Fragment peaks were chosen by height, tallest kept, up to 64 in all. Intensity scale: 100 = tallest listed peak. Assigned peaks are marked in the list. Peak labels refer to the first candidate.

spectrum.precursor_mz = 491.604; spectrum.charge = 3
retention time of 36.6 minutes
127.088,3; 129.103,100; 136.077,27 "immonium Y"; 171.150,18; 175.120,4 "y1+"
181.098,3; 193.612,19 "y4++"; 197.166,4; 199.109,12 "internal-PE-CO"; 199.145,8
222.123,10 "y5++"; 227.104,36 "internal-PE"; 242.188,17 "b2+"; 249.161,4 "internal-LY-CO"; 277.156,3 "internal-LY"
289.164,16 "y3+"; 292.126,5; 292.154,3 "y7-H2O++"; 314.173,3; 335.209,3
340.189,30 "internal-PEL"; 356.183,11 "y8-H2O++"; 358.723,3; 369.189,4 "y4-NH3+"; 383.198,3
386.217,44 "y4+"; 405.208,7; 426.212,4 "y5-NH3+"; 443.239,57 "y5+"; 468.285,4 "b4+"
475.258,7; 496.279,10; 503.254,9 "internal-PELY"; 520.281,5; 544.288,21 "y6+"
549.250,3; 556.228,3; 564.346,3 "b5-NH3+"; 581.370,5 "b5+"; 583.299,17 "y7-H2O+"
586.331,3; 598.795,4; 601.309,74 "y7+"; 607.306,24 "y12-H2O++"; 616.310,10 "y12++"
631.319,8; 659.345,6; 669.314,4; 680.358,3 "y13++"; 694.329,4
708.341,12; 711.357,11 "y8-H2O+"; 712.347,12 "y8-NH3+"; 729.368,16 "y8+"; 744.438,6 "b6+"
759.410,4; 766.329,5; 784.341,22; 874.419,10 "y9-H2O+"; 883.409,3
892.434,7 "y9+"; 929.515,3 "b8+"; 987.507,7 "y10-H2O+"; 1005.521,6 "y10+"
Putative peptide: IKPELYQGTGPGGR (almost certain, 99%)
PTMs: none; Calculated mass: 1471.7783 Da; Bonds covered: 11 of 13; Protein match: Synaptotagmin-3 (SYT3, Q9BQG1)

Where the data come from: Organism of origin: Homo sapiens. Fragment ions were generated by HCD.